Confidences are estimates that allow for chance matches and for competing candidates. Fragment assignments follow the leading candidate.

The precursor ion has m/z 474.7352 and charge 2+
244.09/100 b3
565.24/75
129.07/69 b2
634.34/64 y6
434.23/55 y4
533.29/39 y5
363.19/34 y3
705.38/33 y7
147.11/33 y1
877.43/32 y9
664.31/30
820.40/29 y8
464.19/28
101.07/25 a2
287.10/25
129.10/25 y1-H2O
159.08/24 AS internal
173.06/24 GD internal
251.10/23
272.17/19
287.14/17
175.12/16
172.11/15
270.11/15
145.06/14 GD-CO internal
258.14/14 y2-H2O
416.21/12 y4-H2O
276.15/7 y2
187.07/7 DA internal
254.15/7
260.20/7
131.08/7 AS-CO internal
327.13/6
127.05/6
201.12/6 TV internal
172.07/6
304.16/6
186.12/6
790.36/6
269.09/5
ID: AGDATVASEK (99%)
Precursor mass error: -0.2 ppm | Explained intensity: 67% | From protein: Neutral amino acid transporter B(0) (SLC1A5, Q15758) | Taxon: Homo sapiens | Observed mass: 947.456 Da | Residues the ladder does not order: none

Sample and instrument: The sample derives from Homo sapiens. Sample conditions: run type: fraction series; strain: MHCC97H; material: cells; health: hepatocellular carcinoma; method: Q Exactive, data-dependent LC-MS/MS. The technique used to fragment the peptides was HCD.